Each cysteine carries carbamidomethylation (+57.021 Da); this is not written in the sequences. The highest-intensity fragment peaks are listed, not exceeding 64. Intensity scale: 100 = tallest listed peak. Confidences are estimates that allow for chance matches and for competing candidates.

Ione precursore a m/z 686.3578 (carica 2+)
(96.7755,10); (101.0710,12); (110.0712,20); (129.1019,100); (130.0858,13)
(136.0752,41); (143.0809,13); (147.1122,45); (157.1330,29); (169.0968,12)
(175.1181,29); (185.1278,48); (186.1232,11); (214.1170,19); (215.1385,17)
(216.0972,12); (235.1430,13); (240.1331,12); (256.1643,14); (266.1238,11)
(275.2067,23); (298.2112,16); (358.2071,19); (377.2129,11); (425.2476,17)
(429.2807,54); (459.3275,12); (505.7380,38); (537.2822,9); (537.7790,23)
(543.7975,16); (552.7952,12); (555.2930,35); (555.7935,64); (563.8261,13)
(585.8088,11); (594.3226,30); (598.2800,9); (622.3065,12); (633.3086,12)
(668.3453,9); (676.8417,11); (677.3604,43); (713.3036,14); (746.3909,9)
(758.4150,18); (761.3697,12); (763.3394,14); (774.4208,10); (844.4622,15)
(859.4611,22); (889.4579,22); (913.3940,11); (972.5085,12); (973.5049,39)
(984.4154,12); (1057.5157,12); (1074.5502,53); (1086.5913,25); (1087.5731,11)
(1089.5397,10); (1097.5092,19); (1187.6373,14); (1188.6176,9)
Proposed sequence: EGVS(-18.01)KDDAEALKK
Reliability: toss-up
Next best: E(-18.01)GVSKDDAEALKK [toss-up]
Positional isomers that this scan does not fully resolve.
Observed mass: 1370.701 Da
Peak identities, taking the likeliest candidate:
y_1-H2O	129.1019
y_1	147.1122
precursor-H2O++	677.3604
y_10	1086.5913
y_2	275.2067
y_8	889.4579
b_11	1097.5092
y_10++	543.7975
b_7	713.3036
y_1-NH3	130.0858
b_10	984.4154
y_4	459.3275
b_9	913.3940
y_7	774.4208
b_6	598.2800

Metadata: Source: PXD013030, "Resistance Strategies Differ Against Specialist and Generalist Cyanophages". Recorded for this sample: organism: Synechococcus; treatment: cyanophage infection. For digestion, trypsin was used. Instrument = Q Exactive; fragmentation = HCD.